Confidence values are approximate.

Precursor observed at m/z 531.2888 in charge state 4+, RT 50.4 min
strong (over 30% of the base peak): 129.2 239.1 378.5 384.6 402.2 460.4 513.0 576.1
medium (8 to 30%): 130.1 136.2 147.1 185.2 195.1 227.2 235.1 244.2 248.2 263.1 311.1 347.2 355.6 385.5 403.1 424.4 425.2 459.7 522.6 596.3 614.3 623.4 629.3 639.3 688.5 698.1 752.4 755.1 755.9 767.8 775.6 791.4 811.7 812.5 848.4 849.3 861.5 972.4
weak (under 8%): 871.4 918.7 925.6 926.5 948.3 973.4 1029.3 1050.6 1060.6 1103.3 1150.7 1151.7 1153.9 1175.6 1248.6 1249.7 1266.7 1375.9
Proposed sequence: THYVINEDPKTNHIIVTK
Posterior probability: 99%
Precursor mass error: +2.0 ppm
Share of listed intensity explained: 48%
Backbone bonds with an ion: 11 of 17
Matched peaks: y1 147.1, y2 248.2, y3 347.2, y4 460.4, y8 925.6, y10 1150.7, y10(2+) 576.1, y10(3+) 384.6, y13(2+) 755.1, y14(2+) 811.7, b2 239.1, b3 402.2, b5 614.3, b8 972.4, b13(2+) 775.6, y1-H2O 129.2, b5-H2O 596.3, y12(2+) or b12-H2O(2+) 698.1, Imm-Y 136.2, b8 M+1 973.4

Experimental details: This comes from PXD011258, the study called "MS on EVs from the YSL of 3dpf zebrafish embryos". Material from Danio rerio was analysed. Recorded for this sample: material: extracellular vesicles. The protein sample was treated with trypsin for digestion. The mass spectrometer used was LTQ Orbitrap, with HCD as the fragmentation method. Fragments were measured at unit resolution, so match them within 0.5 m/z.